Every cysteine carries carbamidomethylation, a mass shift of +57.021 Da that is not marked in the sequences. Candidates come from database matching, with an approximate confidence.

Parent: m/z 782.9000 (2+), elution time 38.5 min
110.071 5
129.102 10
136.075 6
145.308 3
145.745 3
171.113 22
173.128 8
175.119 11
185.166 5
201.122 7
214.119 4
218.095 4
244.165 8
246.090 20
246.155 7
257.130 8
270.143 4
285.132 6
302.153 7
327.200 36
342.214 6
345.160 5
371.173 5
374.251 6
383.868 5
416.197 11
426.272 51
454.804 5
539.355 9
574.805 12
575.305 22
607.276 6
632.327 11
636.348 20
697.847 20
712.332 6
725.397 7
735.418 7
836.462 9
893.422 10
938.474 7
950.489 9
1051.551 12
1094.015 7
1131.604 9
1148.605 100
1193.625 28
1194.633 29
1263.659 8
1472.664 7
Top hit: VAMNPTNTVFDAKR selected as M+1, probability 85%; VAMN(deam)PTNTVFDAKR, probability 5%
The extra dalton could be deamidation or an isotope peak.
Modified residues: none; Explained intensity: 38%; Protein: Heat shock cognate 71 kDa protein (HSPA8, P11142); Protein positions: 59-72; Organism: Homo sapiens; Precursor neutral mass: 1563.785 Da (M+1 peak)
Labelled peaks, taking the likeliest candidate: 171.11 = b2, 175.12 = y1, 302.15 = b3, 374.25 = y3, 416.20 = b4, 574.81 = y10 2+, 575.31 = y10 2+ M+1, 636.35 = y5, 735.42 = y6, 836.46 = y7, 1051.55 = y9, 1148.61 = y10

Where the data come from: This one is from Homo sapiens. Fragmentation was done with HCD.